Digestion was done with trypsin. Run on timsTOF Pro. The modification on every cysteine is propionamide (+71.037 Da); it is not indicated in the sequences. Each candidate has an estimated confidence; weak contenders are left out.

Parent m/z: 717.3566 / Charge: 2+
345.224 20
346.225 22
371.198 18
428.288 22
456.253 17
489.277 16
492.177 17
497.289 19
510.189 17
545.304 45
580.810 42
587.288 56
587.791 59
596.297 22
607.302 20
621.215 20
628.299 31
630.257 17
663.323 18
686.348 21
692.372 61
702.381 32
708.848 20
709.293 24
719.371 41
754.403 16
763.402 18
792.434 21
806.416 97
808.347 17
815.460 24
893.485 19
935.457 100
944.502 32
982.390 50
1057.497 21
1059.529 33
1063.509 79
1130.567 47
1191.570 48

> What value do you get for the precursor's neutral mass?
First m/z − 1.00728, then × 2: 1432.699 Da.

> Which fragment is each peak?
345.224 y3 +VAR, 545.304 y5 +AE, 692.372 y6 +F, 806.416 y7 +N, 935.457 y8 +E, 1063.509 y9 +Q, 1191.570 y10 +Q, 596.297 y10^2+, 371.198 b3 +LEQ, 628.299 b5 +QE, 456.253 y4-18, 587.288 y10-18^2+, 708.848 prec-17^2+, 587.791 y10-18^2+ M+1

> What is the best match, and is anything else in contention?
LEQQENFAEVAR (0.99)